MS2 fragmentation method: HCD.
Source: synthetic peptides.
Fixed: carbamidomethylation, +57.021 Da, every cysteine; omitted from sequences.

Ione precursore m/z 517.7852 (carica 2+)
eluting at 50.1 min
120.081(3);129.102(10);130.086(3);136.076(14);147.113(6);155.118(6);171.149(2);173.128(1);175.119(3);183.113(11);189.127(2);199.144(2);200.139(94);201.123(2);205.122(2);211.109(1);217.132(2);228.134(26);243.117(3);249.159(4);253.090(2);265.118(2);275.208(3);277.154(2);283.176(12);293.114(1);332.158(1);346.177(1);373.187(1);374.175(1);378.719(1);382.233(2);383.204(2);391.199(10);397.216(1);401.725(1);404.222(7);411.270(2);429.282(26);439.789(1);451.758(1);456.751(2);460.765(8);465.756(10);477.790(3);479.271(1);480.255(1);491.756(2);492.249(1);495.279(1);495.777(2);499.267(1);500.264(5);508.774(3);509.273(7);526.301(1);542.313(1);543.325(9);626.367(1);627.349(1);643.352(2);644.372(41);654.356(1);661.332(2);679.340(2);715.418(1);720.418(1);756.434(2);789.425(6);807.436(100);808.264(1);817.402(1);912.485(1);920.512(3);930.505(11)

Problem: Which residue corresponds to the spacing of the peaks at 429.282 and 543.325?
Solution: It works out to 114.043, which fits asparagine (N) (residue mass 114.043).

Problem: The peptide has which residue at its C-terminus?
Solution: Lysine (K).

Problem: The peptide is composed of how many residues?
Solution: The peptide has 9 residues.

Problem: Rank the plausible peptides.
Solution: NLYTNPGKK
Match confidence: almost certain
Not ruled out: nothing close

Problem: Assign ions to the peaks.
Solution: 807.436 is y(7), 200.139 is a(2), 644.372 is y(6), 228.134 is b(2), 429.282 is y(4), 136.076 is immonium Y, 283.176 is internal PGK, 391.199 is b(3), 129.102 is y(1)-H2O, 543.325 is y(5), 460.765 is y(8)^2, 404.222 is y(7)^2, 509.273 is p-NH3^2, 147.113 is y(1), 789.425 is y(7)-H2O, 249.159 is internal LY-CO, 275.208 is y(2), 920.512 is y(8), 130.086 is y(1)-NH3, 265.118 is internal YT, 411.270 is y(4)-H2O, 277.154 is internal LY, 451.758 is y(8)-H2O^2, 492.249 is b(4), 373.187 is b(3)-H2O, 526.301 is y(5)-NH3, 211.109 is b(2)-NH3, 374.175 is b(3)-NH3, 627.349 is y(6)-NH3, 626.367 is y(6)-H2O

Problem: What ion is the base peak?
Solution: You are looking at y(7) at m/z 807.436, which corresponds to the last 7 residues (YTNPGKK), charge 1+.

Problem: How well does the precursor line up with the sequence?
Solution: Since the calculated m/z is 517.7851, the error works out to +0.2 ppm.